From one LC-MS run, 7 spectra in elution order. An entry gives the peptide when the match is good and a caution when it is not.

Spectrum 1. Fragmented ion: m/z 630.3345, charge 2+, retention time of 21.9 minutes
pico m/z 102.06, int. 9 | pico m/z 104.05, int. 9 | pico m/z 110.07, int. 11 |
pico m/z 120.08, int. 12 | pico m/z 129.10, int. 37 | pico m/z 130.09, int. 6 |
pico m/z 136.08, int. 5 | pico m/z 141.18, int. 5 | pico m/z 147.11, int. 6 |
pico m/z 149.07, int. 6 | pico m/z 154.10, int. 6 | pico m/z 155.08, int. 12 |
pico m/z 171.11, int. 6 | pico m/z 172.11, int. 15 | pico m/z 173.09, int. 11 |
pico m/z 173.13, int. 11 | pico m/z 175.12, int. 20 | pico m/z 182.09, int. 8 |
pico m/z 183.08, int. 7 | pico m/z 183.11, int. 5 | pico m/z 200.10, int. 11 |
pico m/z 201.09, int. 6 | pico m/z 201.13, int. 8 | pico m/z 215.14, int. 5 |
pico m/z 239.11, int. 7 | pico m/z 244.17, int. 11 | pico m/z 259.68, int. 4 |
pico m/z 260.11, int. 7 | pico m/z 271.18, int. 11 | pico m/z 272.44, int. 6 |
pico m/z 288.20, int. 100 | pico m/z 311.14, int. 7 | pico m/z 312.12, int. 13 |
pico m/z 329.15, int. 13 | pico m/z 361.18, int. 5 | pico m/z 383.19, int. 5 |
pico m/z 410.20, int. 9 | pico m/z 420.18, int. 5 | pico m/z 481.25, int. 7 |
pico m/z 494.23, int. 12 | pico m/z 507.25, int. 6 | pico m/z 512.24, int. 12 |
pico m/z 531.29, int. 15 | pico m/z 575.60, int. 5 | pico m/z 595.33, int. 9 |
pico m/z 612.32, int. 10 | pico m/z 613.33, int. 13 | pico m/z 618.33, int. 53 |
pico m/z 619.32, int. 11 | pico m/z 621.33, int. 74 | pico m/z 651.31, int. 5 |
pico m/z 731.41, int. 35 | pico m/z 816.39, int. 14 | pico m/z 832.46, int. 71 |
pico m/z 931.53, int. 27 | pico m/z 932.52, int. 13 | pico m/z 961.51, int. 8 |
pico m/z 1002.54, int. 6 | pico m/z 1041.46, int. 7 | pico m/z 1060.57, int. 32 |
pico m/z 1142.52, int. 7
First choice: QAEVTLSGIGER (99%)
Precursor neutral mass: 1258.654 Da
Residues whose order the peaks leave open: Q1-A2, G8-I9, G10-E11
Marked peaks:
102.06  immonium E
171.11  int GI
172.11  a2
173.09  int AE-28
173.13  int VT-28
175.12  y1
182.09  b2-18
183.08  b2-17
183.11  int VT-18
200.10  b2
201.09  int AE
201.13  int VT
215.14  int TL
311.14  b3-18
312.12  b3-17
329.15  b3
361.18  y3
410.20  b4-18
512.24  b5-17
531.29  y5
618.33  y6
621.33  precursor-18^2
731.41  y7
832.46  y8
931.53  y9
1060.57  y10

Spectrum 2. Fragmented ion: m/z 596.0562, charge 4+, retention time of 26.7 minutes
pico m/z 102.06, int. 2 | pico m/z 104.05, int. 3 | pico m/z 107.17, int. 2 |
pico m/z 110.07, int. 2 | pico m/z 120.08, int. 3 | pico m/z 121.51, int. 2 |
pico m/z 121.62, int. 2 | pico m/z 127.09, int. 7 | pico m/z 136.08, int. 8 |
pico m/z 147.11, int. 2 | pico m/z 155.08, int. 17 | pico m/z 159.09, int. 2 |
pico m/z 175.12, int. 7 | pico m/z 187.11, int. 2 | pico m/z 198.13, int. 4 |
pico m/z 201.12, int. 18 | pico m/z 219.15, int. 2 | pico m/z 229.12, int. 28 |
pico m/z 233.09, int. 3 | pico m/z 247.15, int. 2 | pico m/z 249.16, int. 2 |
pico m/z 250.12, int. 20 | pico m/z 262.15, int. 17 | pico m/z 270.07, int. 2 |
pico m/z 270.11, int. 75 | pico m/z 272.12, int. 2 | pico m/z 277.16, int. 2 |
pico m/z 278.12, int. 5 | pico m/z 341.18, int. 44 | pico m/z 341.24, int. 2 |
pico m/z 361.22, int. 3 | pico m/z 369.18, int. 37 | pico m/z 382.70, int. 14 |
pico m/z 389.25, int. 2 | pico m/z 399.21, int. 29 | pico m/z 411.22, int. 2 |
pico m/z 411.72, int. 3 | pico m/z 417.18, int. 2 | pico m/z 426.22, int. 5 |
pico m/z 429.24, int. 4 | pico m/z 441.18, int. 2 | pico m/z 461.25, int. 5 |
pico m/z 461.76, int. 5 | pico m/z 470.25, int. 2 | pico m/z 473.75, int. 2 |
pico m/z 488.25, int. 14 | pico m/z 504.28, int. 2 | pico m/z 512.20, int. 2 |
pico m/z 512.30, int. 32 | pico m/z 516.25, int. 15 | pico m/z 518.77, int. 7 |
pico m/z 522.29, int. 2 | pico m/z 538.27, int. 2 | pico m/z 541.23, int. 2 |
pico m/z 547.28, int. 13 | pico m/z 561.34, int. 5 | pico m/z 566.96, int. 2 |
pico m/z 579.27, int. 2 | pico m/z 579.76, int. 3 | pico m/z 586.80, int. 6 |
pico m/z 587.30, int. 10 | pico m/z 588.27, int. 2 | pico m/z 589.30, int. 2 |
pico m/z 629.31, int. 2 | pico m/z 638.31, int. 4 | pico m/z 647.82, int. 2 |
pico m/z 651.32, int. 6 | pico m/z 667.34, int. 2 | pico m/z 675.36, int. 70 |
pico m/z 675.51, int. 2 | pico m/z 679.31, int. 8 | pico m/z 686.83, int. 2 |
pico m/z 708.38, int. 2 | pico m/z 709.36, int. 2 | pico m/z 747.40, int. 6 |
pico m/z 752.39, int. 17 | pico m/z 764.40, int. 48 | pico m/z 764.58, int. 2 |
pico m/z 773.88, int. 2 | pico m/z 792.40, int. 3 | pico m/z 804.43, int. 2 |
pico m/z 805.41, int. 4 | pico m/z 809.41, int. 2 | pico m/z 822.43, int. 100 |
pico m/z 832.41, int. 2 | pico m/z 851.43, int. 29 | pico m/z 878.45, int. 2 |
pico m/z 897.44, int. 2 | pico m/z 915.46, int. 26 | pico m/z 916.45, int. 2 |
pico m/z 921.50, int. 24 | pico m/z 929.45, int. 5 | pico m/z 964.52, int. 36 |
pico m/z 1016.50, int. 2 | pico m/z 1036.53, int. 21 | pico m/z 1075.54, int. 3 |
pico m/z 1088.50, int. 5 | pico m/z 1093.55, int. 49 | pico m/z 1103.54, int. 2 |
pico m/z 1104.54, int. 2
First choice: EQAEGGRLHIDSPLMGESLVSR (90%)
Precursor neutral mass: 2380.196 Da
Residues whose order the peaks leave open: E1-L14, G16-E17, S18-L19
Marked peaks:
102.06  a1
104.05  immonium M
110.07  immonium H
175.12  y1
262.15  y2
361.22  y3
561.34  y5
638.31  b12-18^2
686.83  b13-18^2
747.40  y7
752.39  b14^2
878.45  y8
Probably co-isolated: QM[Oxidation]SLLLRRPPGREAYPGDVFYLHSR, 5+, precursor 595.72. Ions: y3 399.21, y4 512.30, b5 589.30, y5 675.36, y6 822.43, y7 921.50, y8 1036.53, y9 1093.55

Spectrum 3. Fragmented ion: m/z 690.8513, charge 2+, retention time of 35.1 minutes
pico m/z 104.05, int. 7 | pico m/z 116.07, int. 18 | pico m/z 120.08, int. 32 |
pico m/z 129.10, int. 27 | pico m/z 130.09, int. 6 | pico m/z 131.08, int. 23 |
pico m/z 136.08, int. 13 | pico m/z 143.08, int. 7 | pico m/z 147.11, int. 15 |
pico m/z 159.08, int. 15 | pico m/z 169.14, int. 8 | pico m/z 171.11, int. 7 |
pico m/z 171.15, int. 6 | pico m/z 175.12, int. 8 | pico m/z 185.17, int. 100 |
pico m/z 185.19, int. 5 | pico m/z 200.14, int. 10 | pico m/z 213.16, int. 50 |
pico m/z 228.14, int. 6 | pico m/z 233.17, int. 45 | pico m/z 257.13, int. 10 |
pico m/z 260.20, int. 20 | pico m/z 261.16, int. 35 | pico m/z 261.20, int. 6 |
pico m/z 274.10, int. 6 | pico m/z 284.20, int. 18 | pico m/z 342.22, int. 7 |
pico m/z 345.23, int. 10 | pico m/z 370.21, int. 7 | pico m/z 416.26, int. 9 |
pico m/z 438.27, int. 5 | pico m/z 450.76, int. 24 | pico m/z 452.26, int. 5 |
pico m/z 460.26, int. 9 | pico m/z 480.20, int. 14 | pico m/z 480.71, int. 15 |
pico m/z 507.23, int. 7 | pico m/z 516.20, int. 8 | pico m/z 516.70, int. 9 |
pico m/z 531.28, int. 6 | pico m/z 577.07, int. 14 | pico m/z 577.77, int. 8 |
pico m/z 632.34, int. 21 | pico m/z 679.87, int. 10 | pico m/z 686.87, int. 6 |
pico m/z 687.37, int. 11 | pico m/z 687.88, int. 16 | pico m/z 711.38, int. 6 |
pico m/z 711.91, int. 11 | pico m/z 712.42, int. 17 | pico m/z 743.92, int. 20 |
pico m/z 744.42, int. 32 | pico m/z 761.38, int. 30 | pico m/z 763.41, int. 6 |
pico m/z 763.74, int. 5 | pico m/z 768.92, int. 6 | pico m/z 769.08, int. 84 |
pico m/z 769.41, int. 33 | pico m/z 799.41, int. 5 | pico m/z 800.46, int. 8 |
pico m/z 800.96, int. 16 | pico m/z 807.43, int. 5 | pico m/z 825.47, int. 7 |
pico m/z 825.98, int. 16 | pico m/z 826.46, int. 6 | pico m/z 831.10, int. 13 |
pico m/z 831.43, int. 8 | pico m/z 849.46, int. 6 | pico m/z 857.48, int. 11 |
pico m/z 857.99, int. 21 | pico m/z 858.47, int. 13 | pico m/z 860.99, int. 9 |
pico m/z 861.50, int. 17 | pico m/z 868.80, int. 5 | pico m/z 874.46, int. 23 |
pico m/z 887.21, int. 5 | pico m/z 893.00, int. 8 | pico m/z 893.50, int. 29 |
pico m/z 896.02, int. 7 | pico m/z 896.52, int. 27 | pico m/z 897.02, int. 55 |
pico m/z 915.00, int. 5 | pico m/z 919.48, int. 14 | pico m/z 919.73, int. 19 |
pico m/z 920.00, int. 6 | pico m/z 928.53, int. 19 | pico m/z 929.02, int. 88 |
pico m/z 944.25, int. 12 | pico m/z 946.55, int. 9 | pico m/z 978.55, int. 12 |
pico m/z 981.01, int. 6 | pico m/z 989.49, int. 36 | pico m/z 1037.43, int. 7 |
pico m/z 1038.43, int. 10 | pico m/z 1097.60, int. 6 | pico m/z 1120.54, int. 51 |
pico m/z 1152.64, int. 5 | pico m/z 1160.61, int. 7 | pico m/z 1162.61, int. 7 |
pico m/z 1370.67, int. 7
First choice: FLMDLETDIAGR (99%)
Precursor neutral mass: 1379.688 Da
Residues whose order the peaks leave open: F1-L2, I9-G11
Marked peaks:
104.05  immonium M
120.08  immonium F
175.12  y1
233.17  a2
261.16  b2
416.26  y4
507.23  b4
531.28  y5
632.34  y6
761.38  y7
874.46  y8
989.49  y9
1120.54  y10

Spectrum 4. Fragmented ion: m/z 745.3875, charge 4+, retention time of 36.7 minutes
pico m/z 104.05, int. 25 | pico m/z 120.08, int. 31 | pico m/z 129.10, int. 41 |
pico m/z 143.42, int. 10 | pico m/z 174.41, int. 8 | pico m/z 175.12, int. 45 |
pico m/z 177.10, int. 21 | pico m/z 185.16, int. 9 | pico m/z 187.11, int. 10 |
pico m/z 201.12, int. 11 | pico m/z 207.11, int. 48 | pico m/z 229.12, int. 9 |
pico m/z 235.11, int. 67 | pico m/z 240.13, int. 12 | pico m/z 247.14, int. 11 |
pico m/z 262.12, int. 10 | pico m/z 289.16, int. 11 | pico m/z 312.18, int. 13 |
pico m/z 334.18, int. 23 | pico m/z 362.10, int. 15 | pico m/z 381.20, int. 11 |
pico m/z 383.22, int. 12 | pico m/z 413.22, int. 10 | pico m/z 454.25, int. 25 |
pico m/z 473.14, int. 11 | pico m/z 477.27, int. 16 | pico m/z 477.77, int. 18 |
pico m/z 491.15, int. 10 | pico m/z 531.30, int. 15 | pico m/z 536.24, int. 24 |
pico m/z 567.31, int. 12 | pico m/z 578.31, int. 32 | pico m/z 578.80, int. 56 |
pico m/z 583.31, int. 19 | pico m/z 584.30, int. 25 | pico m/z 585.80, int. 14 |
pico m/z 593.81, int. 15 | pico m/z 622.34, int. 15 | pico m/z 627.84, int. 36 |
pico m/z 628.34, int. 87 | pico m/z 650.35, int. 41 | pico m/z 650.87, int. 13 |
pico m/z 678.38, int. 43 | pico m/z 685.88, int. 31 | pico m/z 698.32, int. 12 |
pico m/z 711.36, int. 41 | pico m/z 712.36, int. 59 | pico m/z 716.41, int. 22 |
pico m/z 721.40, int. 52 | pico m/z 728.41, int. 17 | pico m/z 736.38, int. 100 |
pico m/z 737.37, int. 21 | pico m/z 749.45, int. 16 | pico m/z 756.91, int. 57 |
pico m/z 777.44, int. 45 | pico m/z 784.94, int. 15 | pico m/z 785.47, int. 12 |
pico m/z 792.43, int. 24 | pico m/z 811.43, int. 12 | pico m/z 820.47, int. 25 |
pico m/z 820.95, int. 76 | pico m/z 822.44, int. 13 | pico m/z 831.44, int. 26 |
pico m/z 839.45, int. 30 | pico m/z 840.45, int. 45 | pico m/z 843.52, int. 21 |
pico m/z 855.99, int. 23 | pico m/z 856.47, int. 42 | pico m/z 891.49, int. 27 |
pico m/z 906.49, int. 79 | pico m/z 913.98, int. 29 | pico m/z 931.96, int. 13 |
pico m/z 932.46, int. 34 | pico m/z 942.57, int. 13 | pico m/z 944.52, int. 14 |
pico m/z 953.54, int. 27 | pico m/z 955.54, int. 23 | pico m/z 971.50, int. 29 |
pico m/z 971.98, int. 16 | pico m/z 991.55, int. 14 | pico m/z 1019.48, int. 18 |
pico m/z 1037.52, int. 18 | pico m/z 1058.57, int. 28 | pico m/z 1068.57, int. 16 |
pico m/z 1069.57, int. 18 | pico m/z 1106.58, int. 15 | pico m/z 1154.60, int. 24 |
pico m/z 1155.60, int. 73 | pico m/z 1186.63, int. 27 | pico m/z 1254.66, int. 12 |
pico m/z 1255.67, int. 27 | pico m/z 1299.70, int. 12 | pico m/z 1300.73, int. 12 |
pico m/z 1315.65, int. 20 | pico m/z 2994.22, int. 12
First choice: LRGFGFVEMDDAGAAAAIQNLDGKELGGR (90%)
Precursor neutral mass: 2977.521 Da
Residues whose order the peaks leave open: L1-G5, G23-L26
Marked peaks:
104.05  immonium M
120.08  immonium F
175.12  y1
262.12  int GFG
289.16  y3
362.10  int MDD
491.15  int EMDD
531.30  b5
593.81  y11^2
650.35  y12^2
678.38  b6
685.88  y13^2
698.32  b13^2
716.41  y7
721.40  y14^2
749.45  a7
756.91  y15^2
777.44  b7
792.43  y16^2
820.95  y17^2
831.44  y8
856.47  y18^2
906.49  b8
913.98  y19^2
944.52  y9
971.50  y20^2
1037.52  b9
1058.57  y10
1186.63  y11
1299.70  y12

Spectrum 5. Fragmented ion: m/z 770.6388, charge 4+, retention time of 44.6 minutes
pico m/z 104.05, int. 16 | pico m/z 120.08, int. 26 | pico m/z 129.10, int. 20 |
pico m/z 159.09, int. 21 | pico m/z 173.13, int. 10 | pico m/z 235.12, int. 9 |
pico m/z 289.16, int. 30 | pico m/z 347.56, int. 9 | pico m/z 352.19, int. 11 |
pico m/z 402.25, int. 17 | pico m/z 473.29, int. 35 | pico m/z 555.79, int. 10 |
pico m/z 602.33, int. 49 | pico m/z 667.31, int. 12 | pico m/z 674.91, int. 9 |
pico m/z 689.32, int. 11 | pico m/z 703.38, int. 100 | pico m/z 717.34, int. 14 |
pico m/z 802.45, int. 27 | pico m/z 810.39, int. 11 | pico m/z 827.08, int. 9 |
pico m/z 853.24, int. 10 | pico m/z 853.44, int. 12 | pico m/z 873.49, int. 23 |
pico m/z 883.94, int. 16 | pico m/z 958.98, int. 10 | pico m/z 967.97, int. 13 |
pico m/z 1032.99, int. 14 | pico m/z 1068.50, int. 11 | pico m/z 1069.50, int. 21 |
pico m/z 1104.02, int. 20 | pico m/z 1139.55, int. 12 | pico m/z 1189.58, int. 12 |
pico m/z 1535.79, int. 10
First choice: ESWQPHPMSEAALAKAQAMAAAVTEALGGR (90%)
Precursor neutral mass: 3078.526 Da
Residues whose order the peaks leave open: E1-M19, G28-R30
Marked peaks:
104.05  immonium M
159.09  immonium W
235.12  int PH
289.16  y3
352.19  y7^2
402.25  y4
473.29  y5
602.33  y6
703.38  y7
802.45  y8
873.49  y9
1032.99  b19^2
1068.50  b20^2
1104.02  b21^2
1139.55  b22^2

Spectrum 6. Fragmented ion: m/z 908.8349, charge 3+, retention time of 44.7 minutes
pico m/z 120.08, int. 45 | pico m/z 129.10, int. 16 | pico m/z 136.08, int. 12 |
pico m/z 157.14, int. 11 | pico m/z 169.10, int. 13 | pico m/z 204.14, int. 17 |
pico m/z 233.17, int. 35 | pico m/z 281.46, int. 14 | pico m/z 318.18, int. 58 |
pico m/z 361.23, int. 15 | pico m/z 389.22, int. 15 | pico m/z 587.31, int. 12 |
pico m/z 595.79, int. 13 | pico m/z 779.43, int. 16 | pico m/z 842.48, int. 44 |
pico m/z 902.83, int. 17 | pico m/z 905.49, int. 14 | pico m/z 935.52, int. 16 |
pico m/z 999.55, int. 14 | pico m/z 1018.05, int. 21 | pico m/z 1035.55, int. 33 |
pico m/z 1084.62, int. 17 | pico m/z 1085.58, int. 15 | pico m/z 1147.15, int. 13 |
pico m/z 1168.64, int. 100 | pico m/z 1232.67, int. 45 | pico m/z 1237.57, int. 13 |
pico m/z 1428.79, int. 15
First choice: IFGAPAVAQAALWDKTLEPALGELSR (90%)
Precursor neutral mass: 2723.483 Da
Residues whose order the peaks leave open: I1-F2, P5-A8, A10-W13, D14-T16, L17-E18, P19-R26
Marked peaks:
120.08  immonium F
169.10  int AP
233.17  a2
318.18  b3
361.23  a4
389.22  b4
842.48  y8
902.83  precursor-18^3
935.52  y17^2
999.55  y18^2
1084.62  y10
1168.64  y22^2
1232.67  y24^2
1428.79  y13

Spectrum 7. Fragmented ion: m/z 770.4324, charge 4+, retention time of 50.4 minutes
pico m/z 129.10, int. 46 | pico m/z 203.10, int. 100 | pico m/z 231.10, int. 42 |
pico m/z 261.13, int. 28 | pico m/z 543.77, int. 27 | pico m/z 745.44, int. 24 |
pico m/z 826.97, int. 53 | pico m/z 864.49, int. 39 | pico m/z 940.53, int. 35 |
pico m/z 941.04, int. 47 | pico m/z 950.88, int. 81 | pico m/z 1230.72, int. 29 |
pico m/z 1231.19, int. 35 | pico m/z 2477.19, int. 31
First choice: TEPYKPGDVVLVQYELAALKLAEAVYAK (60%); alternatively other (40%)
Precursor neutral mass: 3077.700 Da
Marked peaks:
129.10  y1-18
203.10  a2
231.10  b2
543.77  b10^2
745.44  y14^2
826.97  y15^2
864.49  y8
940.53  y17^2
941.04  y17^2 M+1
1230.72  y12-17

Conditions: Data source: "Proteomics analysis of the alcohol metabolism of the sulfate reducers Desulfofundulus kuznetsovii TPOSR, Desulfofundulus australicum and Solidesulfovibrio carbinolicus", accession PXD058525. Recorded for this sample: material: cells; genotype: wild type; treatment: electron donor: ethanol; dose: 20 mM; medium: sulfate basal medium with cobalt and vitamin B12; time: mid-exponential phase. Protease used: trypsin. Run on Orbitrap Exploris 480, fragmented with HCD.